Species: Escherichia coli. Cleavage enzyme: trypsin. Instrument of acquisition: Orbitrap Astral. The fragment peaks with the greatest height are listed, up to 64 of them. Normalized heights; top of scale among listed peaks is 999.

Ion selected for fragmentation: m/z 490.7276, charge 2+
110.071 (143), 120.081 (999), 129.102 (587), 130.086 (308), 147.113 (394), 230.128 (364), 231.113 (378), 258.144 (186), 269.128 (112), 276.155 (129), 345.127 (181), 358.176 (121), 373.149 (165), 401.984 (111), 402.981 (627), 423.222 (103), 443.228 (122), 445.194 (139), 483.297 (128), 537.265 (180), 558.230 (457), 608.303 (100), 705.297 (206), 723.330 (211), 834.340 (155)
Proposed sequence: (pyro)-QFNANFEK [very strong]
Modifications: cyclisation to pyroglutamate on the N-terminus | Formula: C45H61N11O14 | Theoretical neutral mass: 979.4399 Da | Matched intensity: 66% | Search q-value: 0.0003 | Source protein: Periplasmic chaperone Spy (spy, Q8XDZ4) | Position in protein: 137-144
Peak annotations:
110.071 143 ?
120.081 999 F immonium
129.102 587 y1-H2O
130.086 308 y1-NH3
147.113 394 y1
230.128 364 ?
231.113 378 a2
258.144 186 y2-H2O
269.128 112 ?
276.155 129 y2
345.127 181 ?
358.176 121 ?
373.149 165 b3
401.984 111 ?
402.981 627 ?
423.222 103 y3
443.228 122 ?
445.194 139 ?
483.297 128 ?
537.265 180 y4
558.230 457 b5
608.303 100 y5
705.297 206 b6
723.330 211 ?
834.340 155 b7